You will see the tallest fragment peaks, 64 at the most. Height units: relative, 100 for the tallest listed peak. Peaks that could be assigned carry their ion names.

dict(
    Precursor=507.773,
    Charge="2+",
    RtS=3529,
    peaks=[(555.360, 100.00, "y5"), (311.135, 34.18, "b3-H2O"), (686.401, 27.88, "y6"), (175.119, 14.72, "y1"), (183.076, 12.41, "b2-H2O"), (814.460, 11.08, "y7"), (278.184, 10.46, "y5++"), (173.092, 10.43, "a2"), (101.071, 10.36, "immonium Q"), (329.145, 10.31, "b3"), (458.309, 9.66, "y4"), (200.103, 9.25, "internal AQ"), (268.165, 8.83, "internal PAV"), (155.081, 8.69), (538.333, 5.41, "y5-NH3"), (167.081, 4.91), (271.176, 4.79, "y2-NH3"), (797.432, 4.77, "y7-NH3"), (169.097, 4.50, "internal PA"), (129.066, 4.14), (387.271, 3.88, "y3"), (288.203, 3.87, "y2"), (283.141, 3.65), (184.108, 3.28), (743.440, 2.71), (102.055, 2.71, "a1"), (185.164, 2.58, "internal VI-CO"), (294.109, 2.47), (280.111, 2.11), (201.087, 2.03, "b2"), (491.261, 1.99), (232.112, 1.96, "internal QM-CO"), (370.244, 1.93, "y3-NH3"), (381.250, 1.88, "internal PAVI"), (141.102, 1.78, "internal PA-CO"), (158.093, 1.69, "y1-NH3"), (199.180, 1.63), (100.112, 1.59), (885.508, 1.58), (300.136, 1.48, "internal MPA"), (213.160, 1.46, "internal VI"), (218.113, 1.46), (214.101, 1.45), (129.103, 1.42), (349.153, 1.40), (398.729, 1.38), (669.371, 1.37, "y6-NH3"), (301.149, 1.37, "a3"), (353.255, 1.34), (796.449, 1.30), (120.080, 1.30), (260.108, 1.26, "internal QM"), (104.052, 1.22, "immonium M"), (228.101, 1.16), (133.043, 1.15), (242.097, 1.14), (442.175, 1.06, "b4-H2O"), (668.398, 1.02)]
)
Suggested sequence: EAQMPAVIR [0.99]
Bonds covered: 7 of 8
Protein: Bile salt-activated lipase (CEL, P19835)
Order not shown by the fragments: E1-A2

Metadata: Sample from Homo sapiens. Proteins were proteolysed with trypsin. MS2 fragmentation method: HCD.